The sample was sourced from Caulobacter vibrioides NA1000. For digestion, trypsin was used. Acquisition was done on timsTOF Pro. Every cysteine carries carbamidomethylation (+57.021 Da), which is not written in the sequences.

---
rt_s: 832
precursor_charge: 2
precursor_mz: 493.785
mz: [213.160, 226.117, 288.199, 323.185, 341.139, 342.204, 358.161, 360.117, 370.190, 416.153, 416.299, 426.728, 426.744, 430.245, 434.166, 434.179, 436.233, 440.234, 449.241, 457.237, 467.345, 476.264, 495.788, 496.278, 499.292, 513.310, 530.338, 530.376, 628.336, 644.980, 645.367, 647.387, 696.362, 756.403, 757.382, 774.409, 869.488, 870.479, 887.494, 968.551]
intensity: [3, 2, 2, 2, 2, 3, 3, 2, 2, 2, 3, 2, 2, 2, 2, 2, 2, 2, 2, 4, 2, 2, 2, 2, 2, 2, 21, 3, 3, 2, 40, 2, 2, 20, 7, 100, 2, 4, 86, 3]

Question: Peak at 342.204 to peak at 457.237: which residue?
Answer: The gap equals 115.033 and corresponds to aspartate (D), which has a residue mass of 115.027.

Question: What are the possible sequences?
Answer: VLEDNKLR - 99%

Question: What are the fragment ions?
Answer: 213.160 b2, 288.199 y2, 323.185 y5++, 342.204 b3, 358.161 LED internal, 416.299 y3, 457.237 b4, 513.310 y4-NH3, 530.338 y4, 628.336 y5-NH3, 645.367 y5, 756.403 y6-H2O, 757.382 y6-NH3, 774.409 y6, 869.488 y7-H2O, 870.479 y7-NH3, 887.494 y7

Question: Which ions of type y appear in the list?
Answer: y2, y3, y4, y5, y6 and y7.

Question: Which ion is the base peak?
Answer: The ion y6 accounts for m/z 774.409: the last 6 residues (EDNKLR), charge 1+.

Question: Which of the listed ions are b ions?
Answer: b2, b3 and b4.

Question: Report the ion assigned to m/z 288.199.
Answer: m/z 288.199 is labelled y2, which refers to the last 2 residues (LR), charge 1+.